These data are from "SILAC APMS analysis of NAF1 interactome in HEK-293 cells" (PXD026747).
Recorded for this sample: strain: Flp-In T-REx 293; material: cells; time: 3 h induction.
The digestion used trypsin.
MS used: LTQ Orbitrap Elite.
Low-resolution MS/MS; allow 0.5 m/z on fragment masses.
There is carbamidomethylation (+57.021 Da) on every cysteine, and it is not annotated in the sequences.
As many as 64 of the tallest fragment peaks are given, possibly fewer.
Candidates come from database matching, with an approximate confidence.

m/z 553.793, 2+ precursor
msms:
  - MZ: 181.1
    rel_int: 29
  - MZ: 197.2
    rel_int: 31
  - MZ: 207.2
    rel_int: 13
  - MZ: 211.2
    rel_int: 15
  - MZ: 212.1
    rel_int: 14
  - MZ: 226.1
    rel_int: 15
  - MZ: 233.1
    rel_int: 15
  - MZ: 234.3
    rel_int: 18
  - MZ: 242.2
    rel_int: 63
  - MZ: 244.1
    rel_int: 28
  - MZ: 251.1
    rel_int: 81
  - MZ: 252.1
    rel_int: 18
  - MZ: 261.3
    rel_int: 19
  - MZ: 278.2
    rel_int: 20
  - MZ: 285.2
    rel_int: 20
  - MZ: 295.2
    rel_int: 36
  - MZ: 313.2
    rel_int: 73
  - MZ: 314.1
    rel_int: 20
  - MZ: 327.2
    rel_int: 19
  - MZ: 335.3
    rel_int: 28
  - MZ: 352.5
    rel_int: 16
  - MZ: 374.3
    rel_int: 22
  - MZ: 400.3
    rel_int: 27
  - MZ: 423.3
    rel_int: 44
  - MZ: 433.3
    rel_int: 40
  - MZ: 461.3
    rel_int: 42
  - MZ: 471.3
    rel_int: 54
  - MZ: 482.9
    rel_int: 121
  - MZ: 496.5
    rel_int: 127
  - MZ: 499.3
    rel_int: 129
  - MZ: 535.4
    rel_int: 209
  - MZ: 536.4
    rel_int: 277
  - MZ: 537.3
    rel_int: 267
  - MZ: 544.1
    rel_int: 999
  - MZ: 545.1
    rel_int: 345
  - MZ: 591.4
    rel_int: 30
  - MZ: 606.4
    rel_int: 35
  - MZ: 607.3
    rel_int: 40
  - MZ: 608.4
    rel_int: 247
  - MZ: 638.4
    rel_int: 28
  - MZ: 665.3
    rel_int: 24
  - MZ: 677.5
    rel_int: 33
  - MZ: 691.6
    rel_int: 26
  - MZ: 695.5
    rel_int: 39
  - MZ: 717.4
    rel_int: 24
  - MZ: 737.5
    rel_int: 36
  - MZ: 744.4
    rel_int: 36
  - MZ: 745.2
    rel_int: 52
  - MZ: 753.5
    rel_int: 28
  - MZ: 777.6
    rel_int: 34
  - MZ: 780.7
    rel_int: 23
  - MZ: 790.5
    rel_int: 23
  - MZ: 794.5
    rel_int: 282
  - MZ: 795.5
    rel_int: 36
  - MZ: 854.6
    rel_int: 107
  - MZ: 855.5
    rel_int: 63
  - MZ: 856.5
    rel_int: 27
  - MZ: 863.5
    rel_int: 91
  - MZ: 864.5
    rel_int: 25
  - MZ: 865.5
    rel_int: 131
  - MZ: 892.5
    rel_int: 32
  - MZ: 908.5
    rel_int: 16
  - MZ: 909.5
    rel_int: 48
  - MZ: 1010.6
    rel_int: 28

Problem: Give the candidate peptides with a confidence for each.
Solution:
  AAVAWANQNR[+6.0201] | very high

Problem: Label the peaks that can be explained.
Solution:
mz,ion
181.1,y1
423.3,y3
537.3,y4
608.4,y5
794.5,y6
865.5,y7
433.3,y7 2+
482.9,y8 2+
242.2,b3
313.2,b4
499.3,b5
278.2,y2-NH3
591.4,y5-NH3
908.5,b9-H2O
909.5,b9-NH3
471.3,a5